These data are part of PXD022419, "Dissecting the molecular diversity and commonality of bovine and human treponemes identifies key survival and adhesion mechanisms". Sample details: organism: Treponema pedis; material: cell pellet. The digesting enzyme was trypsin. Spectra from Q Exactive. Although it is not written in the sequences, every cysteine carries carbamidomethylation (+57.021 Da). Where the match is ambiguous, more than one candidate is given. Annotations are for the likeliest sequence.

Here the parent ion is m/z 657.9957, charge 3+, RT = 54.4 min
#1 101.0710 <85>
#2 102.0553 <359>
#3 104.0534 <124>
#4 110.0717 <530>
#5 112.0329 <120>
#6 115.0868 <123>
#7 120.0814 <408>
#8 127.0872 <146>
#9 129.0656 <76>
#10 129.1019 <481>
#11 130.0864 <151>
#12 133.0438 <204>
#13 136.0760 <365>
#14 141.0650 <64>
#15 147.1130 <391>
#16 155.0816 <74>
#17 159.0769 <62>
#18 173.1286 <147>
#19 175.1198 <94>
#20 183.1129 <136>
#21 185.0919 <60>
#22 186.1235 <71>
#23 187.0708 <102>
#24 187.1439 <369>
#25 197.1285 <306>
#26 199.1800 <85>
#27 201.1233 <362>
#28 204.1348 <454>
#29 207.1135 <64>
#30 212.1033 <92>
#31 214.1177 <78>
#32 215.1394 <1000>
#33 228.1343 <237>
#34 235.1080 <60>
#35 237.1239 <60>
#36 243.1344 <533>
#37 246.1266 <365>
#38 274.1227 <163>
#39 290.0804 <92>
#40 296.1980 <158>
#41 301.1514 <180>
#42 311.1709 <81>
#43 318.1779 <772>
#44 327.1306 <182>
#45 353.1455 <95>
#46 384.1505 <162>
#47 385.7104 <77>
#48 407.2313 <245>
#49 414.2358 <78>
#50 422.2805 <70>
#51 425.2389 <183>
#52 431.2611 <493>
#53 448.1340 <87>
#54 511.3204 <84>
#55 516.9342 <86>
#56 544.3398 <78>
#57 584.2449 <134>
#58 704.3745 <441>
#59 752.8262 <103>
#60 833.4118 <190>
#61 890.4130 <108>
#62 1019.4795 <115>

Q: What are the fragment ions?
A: 147.1130 -> y1+; 204.1348 -> y2+; 318.1779 -> y3+; 431.2611 -> y4+; 544.3398 -> y5+; 704.3745 -> y6+; 833.4118 -> y7+; 1019.4795 -> y9+; 243.1344 -> b2+; 129.1019 -> y1-H2O+; 130.0864 -> y1-NH3+; 186.1235 -> y2-H2O+; 301.1514 -> y3-NH3+; 414.2358 -> y4-NH3+; 425.2389 -> b4-H2O+; 102.0553 -> a1+; 215.1394 -> a2+; 127.0872 -> int(GP-CO); 155.0816 -> int(GP); 159.0769 -> int(EG-CO); 173.1286 -> int(VT-CO); 183.1129 -> int(VT-H2O); 187.0708 -> int(EG); 201.1233 -> int(VT); 212.1033 -> int(PN); 228.1343 -> int(IN); 246.1266 -> int(CI-CO); 274.1227 -> int(CI); 290.0804 -> int(EC); 327.1306 -> int(PND); 384.1505 -> int(GPND); 133.0438 -> imm(C(cam))

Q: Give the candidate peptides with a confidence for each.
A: ELVTLEGPNDAECIINGK
Estimated confidence: confident, 99%

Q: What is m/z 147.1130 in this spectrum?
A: The identity of the m/z 147.1130 peak is y1+: the last residue (K), charge 1+.

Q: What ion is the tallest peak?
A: The peak at m/z 215.1394 belongs to a2+, i.e. the first 2 residues (EL), charge 1+, minus CO.